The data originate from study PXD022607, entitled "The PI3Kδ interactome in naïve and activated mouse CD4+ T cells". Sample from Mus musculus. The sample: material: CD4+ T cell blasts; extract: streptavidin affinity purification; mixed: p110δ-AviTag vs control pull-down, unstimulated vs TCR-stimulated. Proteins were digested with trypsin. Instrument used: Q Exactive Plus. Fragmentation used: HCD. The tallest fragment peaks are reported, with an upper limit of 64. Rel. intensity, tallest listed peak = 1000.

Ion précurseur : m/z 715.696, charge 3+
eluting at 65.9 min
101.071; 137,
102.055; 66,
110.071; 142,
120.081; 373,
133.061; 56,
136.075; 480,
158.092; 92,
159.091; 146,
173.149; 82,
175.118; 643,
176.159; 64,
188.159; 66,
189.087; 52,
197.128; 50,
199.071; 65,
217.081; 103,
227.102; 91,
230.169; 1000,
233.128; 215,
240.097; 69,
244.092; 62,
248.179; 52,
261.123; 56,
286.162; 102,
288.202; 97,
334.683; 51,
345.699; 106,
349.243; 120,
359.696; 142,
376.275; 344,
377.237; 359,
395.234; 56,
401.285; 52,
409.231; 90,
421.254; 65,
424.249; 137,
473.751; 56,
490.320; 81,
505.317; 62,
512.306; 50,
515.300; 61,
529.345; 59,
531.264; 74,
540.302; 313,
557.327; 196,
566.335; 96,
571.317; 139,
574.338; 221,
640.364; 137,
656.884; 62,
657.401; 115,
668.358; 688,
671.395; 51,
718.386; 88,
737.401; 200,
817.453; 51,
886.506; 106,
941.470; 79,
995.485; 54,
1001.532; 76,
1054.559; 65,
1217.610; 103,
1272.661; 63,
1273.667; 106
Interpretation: [+229.1629]-FYQPYSEDTQQQIIR
Assignment confidence: 0.99
Next best: none
Monoisotopic mass: 2144.0741 Da
Intensity explained: 60%
Protein match: AP-3 complex subunit sigma-1 (Ap3s1, Q9DCR2)
Protein's organism: Mus musculus
Stretches of unproven order: P4-Y5, S6-E7, T9-Q10
Matched peaks: 101.071 imm Q; 102.055 imm E; 120.081 imm F; 136.075 imm Y; 158.092 y1-NH3; 175.118 y1; 189.087 internal SE-CO; 199.071 internal SE-H2O; 217.081 internal SE; 230.169 cleaved tag; 233.128 internal PY-CO; 261.123 internal PY; 288.202 y2; 349.243 a1; 377.237 b1; 401.285 y3; 512.306 a2; 529.345 y4; 540.302 b2; 640.364 a3; 657.401 y5; 668.358 b3; 886.506 y7; 1001.532 y8; 1217.610 y10